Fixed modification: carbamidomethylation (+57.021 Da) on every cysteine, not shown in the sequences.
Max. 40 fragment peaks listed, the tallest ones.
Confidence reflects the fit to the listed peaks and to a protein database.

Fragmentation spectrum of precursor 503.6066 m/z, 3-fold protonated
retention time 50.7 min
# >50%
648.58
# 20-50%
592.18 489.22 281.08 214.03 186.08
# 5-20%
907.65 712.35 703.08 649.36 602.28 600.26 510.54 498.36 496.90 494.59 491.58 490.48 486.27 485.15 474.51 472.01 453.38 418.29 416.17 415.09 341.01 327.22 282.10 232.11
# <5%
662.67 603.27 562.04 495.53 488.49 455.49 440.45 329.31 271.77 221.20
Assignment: NVLCLGHILAADGR
Match probability: 99%
Formula: C64H109N21O19S
Calculated monoisotopic mass: 1507.7929 Da
Error: +3.3 ppm
Species: Cutibacterium granulosum
Peak assignments: 648.58 (y12(2+)) | 489.22 (y5) | 592.18 (y11(2+)) | 186.08 (a2) | 214.03 (b2) | 602.28 (y6) | 327.22 (b3) | 418.29 (y4 or y8-17(2+)) | 510.54 (b9(2+)) | 600.26 (b5) | 232.11 (y2) | 455.49 (y9(2+)) | 603.27 (y6+i)

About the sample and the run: Sample source (organism): Cutibacterium granulosum DSM 20700. The proteins underwent trypsin digestion. Acquired on Orbitrap Fusion Lumos with CID. MS2 resolution: low (0.5 m/z tolerance).